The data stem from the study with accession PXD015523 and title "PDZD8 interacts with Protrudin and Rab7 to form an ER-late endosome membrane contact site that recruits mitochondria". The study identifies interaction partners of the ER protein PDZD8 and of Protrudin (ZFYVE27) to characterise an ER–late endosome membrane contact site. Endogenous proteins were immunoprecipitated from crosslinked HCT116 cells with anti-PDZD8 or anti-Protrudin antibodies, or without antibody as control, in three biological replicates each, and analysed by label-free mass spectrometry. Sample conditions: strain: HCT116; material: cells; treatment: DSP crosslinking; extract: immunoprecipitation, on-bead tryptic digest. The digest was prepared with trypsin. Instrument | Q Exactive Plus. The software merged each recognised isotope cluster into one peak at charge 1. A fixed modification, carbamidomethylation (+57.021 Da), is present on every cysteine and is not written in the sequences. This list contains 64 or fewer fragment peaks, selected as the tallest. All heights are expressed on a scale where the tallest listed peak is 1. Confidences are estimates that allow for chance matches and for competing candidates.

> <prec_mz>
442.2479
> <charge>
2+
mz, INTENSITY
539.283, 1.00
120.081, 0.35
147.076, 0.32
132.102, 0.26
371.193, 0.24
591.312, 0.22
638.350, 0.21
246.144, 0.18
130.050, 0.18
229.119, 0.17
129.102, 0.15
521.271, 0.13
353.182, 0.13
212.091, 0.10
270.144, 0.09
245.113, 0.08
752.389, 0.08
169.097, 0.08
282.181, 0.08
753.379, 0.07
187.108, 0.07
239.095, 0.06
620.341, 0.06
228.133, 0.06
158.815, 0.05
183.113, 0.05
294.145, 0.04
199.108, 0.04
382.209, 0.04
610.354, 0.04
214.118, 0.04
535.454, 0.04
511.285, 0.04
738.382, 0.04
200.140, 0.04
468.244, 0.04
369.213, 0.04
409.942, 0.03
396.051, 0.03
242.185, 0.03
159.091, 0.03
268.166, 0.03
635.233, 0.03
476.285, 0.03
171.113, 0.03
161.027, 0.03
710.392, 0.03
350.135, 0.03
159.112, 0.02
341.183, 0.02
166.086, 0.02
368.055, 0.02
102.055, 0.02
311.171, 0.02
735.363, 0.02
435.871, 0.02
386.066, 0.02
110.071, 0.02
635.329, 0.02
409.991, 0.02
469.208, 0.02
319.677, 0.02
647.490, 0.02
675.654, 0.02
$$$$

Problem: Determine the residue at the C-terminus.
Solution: Leucine or isoleucine, written L/I.

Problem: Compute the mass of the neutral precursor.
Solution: 882.481 Da [(m/z − 1.00728) × 2].

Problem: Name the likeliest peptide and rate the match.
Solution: TPTAPAVNL
Certainty: very strong, 98%
Alternative assignments: none in contention

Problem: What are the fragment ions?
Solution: 132.102 (y(1)), 169.097 (internal AP), 171.113 (a(2)), 199.108 (b(2)), 214.118 (internal VN), 228.133 (y(2)-H2O), 229.119 (y(2)-NH3), 246.144 (y(2)), 268.166 (internal PAV), 270.144 (internal PTA), 341.183 (internal TAPA), 353.182 (b(4)-H2O), 371.193 (b(4)), 382.209 (internal PAVN), 468.244 (b(5)), 511.285 (a(6)), 521.271 (b(6)-H2O), 539.283 (b(6)), 610.354 (a(7)), 620.341 (b(7)-H2O), 638.350 (b(7)), 735.363 (b(8)-NH3), 752.389 (b(8))

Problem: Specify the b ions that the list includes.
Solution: b2, b4, b5, b6, b7 and b8.

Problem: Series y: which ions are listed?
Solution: y1 and y2.